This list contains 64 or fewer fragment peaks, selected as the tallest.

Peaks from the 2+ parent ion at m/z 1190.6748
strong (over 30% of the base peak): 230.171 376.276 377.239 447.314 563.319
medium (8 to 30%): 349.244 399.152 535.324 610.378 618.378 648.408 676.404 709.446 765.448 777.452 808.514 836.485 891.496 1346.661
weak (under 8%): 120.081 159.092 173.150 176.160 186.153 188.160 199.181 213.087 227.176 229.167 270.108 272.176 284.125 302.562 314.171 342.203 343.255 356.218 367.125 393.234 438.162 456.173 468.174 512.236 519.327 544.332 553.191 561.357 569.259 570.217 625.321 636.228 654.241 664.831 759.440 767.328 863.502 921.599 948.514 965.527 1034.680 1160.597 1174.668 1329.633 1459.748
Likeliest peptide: (tmt)-FWITNGPDADILVVYAK(tmt) - 99%
Mods: a TMT 6/10/11-plex tag on the N-terminus and a TMT 6/10/11-plex tag on K17 | Elemental formula: C108[13C]8H176N22[15N]2O29 | Theoretical neutral mass: 2379.3244 Da | Error: +4.5 ppm | Backbone bonds with an ion: 14 of 16 | Protein match: Isovaleryl-CoA dehydrogenase, mitochondrial (Ivd, Q9JHI5) | Location: 195-211 | Species: Mus musculus | Precursor neutral mass: 2379.335 Da
Fragment matches: imm(F) (120.081); imm(W) (159.092); internal-IL-CO (199.181); internal-PD (213.087); internal-IL (227.176); intact tag (230.171); internal-GPD (270.108); internal-PDA (284.125); internal-DIL (342.203); a1 (349.244); y1 (376.276); b1 (377.239); internal-PDAD (399.152); y2 (447.314); internal-PDADI (512.236); a2 (535.324); b2 (563.319); y3 (610.378); internal-PDADIL (625.321); a3 (648.408); b3 (676.404); y4 (709.446); b4-H2O (759.440); b4 (777.452); y5 (808.514); a5 (863.502); b5 (891.496); y6 (921.599); b6 (948.514); y7 (1034.680); b8 (1160.597); b10-NH3 (1329.633); b10 (1346.661); b11 (1459.748)

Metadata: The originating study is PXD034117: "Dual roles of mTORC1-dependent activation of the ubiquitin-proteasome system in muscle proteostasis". Species: Mus musculus. Recorded for this sample: material: skeletal muscle. Digestion was done with trypsin. Source instrument: Q Exactive HF.